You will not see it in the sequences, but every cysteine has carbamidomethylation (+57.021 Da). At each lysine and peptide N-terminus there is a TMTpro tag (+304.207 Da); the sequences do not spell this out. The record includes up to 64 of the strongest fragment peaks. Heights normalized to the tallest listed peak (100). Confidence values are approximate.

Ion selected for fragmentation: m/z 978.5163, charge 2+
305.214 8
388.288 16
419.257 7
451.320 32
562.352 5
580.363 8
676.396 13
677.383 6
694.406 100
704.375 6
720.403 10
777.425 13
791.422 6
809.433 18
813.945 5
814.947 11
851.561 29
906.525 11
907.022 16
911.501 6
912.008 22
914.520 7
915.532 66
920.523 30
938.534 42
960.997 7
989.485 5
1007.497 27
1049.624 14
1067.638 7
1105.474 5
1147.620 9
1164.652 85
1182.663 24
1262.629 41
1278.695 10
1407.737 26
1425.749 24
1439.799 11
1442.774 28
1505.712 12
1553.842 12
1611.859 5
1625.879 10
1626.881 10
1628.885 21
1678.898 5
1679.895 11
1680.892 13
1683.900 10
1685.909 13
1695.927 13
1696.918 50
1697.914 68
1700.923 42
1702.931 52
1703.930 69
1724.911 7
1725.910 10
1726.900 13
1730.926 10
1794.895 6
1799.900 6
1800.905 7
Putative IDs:
#1 NKS(ph)EDNEK	99%
Modified residues: phosphorylation on S3
Precursor error: -0.1 ppm
Matched intensity: 37%
Backbone bonds with an ion: 6 of 7
Protein: Uncharacterized protein (PF3D7_0212400, O96204)
Species: Plasmodium falciparum
Neutral mass: 1955.018 Da
What each peak is:
* 451.320 = y1
* 580.363 = y2
* 694.406 = y3
* 809.433 = y4
* 1105.474 = y6
* 419.257 = b1
* 851.561 = b2
* 1262.629 = b5
* 1505.712 = b7
* 562.352 = y2-H2O
* 676.396 = y3-H2O
* 677.383 = y3-NH3
* 791.422 = y4-H2O
* 1007.497 = y6-H3PO4
* 1439.799 = y7-H3PO4
* 720.403 = y7-H3PO4^2
* 1049.624 = b4-H3PO4
* 1164.652 = b5-H3PO4
* 1278.695 = b6-H3PO4
* 1407.737 = b7-H3PO4
* 704.375 = b7-H3PO4^2
* 305.214 = tag ion

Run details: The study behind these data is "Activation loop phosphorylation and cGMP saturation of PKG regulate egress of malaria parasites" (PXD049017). Source organism: Plasmodium falciparum 3D7. Recorded for this sample: strain: 3D7; material: schizonts; treatment: compound 2 for 2 h then washout for 15 min; extract: phosphopeptides (SMOAC TiO2 and Fe-NTA), high pH reversed-phase fraction; tmt mix: PKG-GFP control, pkg T695A and pkg T695E lines (rapamycin treated), 3 biological x 2 technical replicates; fraction: 4. Proteolysis was carried out with trypsin. MS instrument: Orbitrap Eclipse | fragmentation: CID.